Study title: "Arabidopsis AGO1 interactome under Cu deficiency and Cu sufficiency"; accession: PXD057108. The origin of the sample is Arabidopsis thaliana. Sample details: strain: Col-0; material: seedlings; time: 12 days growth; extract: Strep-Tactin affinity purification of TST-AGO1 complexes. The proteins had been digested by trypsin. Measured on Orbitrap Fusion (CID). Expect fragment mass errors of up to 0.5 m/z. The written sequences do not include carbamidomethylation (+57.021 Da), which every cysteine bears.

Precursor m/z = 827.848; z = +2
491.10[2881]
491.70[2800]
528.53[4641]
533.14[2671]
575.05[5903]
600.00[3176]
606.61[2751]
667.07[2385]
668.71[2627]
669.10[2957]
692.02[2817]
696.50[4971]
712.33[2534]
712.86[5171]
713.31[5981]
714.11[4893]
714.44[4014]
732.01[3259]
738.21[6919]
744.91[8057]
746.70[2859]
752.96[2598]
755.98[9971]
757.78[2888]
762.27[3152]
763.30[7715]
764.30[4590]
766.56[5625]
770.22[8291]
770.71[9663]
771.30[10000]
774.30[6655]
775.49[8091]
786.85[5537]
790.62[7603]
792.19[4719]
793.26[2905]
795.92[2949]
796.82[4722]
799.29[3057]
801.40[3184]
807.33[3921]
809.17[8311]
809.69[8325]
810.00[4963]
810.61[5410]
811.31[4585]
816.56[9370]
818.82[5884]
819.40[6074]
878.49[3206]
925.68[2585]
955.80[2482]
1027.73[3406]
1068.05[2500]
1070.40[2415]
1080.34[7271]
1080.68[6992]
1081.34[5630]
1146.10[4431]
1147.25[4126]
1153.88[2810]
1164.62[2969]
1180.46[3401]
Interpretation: GSSDEVSDNCINTEK
Confidence in the match: secure
Modified residues: only the fixed ones
Molecular formula: C63H103N19O31S
Intensity explained: 13%
Backbone bonds with an ion: 6 of 14
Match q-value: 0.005
Precursor neutral mass: 1653.681 Da
Order taken from the database: D4-V6, S7-D8, N9-I11, N12-K15
Peaks accounted for: 491.10 y4 | 878.49 y7 +NCI | 1080.34 y9 +SD | 712.33 y12^2 +DEV | 755.98 y13^2 +S | 799.29 y14^2 +S | 575.05 b6 | 818.82 parent-18^2